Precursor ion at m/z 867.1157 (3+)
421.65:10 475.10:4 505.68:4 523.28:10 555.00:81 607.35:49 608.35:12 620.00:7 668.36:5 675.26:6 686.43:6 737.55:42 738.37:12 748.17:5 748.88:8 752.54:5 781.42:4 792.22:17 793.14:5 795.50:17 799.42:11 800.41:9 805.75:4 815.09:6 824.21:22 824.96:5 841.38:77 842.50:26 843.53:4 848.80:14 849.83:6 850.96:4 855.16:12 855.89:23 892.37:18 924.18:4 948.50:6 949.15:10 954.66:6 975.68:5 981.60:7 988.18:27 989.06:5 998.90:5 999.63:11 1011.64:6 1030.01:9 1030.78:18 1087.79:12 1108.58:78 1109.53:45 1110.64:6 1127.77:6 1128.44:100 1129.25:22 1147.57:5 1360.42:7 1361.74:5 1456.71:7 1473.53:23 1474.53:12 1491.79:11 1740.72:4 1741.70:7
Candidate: ESKPVYLSISC[+57.0215]NLPGLPHPTFSR, 0.99
Theoretical neutral mass: 2598.3264 Da
Mass error: -0.5 ppm
Backbone bonds with an ion: 12 of 22
Observed mass: 2598.325 Da
Annotation: 1128.44 [y20^2], 555.00 [y10^2], 1108.58 [y10], 841.38 [y7], 607.35 [y5], 1109.53 [y10 13C], 737.55 [b13-H2O^2], 988.18 [b18-H2O^2], 842.50 [y7 13C], 892.37 [y16^2], 792.22 [y14^2], 848.80 [y15^2], 608.35 [y5 13C], 999.63 [b9-H2O], 1491.79 [b13], 799.42 [b7-H2O], 523.28 [b5-H2O], 421.65 [y7^2], 1030.01 [y18^2], 686.43 [b6-H2O], 948.50 [y17^2], 954.66 [y8], 1011.64 [y9], 752.54 [y20^3], 1361.74 [b12-NH3], 668.36 [y12^2]

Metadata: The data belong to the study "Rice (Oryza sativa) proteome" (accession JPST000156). The biological material was derived from Oryza sativa. Experimental condition: material: undifferentiated cultured cells; extract: tryptic digest. The digesting enzyme was trypsin. Data were collected on LTQ Orbitrap. Low-resolution MS/MS; allow 0.5 m/z on fragment masses.